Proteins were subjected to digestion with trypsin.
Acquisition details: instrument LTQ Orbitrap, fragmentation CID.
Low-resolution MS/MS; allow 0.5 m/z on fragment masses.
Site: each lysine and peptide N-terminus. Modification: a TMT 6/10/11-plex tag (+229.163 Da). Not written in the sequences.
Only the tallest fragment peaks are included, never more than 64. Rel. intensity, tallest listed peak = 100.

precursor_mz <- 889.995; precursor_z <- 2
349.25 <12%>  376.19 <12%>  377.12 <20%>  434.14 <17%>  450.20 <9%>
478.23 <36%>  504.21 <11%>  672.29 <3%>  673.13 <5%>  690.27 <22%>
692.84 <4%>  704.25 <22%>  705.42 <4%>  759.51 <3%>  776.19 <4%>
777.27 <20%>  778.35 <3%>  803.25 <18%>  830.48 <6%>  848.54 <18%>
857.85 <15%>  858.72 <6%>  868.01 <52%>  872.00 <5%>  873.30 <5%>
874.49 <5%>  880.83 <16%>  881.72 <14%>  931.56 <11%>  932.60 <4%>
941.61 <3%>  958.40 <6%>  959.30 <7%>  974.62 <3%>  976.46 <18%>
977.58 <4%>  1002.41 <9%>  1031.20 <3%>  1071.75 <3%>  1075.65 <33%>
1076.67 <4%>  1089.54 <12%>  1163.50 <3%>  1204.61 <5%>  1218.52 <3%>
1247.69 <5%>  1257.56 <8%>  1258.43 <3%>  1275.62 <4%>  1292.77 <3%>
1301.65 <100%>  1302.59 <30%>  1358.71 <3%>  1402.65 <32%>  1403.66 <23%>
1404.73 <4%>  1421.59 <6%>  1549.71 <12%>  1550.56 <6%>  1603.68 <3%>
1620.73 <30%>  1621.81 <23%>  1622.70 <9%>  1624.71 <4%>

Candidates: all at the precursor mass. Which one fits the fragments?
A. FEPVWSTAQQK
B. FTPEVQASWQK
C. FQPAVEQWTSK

It is B, FTPEVQASWQK. A count of matched b and y ions gives 7 for A, 18 for B and 6 for C.

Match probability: 0.99
Fragment matches:
1301.65 → y9
478.23 → b2
1075.65 → y7
1402.65 → y10
1302.59 → y9 M+1
1403.66 → b10
690.27 → y3
704.25 → b4
777.27 → y4
377.12 → b1
976.46 → y6
848.54 → y5
803.25 → b5
880.83 → p-H2O++
349.25 → a1
1089.54 → b8
376.19 → y1
931.56 → b6
504.21 → y2
1002.41 → b7
450.20 → a2
1257.56 → b9-H2O
958.40 → y6-H2O
830.48 → y5-H2O
1204.61 → y8
977.58 → y6 M+1
1275.62 → b9
705.42 → b4 M+1
692.84 → y10-H2O++
1076.67 → y7 M+1
1404.73 → b10 M+1
932.60 → b6 M+1
1258.43 → b9-H2O M+1
778.35 → y4 M+1
672.29 → y3-H2O
759.51 → y4-H2O